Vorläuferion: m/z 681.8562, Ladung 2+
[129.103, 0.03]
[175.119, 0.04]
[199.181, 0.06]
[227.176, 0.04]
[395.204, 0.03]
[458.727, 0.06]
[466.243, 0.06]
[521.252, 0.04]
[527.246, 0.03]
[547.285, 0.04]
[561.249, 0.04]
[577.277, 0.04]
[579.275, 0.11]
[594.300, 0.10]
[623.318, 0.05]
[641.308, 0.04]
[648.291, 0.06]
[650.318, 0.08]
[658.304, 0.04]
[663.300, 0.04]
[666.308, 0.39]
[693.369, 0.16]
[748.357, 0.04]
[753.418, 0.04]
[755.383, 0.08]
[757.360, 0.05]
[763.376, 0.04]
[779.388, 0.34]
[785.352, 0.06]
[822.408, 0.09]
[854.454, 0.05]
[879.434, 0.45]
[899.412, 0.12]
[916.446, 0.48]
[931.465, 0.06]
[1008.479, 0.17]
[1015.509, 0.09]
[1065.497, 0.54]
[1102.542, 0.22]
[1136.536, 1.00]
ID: LLAGEGEVQAYGR
Confidence: 0.99
Lower-ranked matches: none
Chemical formula: C59H95N17O20
Mass error: +2.9 ppm
Matched intensity: 50%
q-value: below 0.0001
Protein: Zinc finger PHD-type domain-containing protein (BN1205_019180, B9Q6B6)
Organism: Toxoplasma gondii
Measured neutral mass: 1361.698 Da
Stretches of unproven order: Y11-G12
Peak assignments:
| m/z | ion |
|---|---|
| 175.119 | y1 |
| 199.181 | a2 |
| 227.176 | b2 |
| 395.204 | y3 |
| 466.243 | y4 |
| 577.277 | y5-NH3 |
| 594.300 | y5 |
| 693.369 | y6 |
| 822.408 | y7 |
| 879.434 | y8 |
| 1008.479 | y9 |
| 1065.497 | y10 |
| 1136.536 | y11 |
Probable co-eluting peptide: NM(ox)SVHLSPC(cam)FR [z=2] - y4 579.275, y5 666.308, y6 779.388, y7 916.446, y9 1102.542

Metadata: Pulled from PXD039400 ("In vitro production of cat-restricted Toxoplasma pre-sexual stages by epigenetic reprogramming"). Species listed for the study: Homo sapiens and Toxoplasma gondii RH. Conditions of this sample: strain: RH AP2XII-1 mAID / AP2XI-2 mAID; material: infected human foreskin fibroblast cells; genotype: AP2XII-1 and AP2XI-2 conditional double knockdown (auxin-inducible degron); treatment: indole-3-acetic acid (AP2 depletion); time: 48 h; medium: DMEM with 10% fetal bovine serum. Cleavage enzyme: trypsin. The mass spectrometer used for acquisition was Q Exactive HF.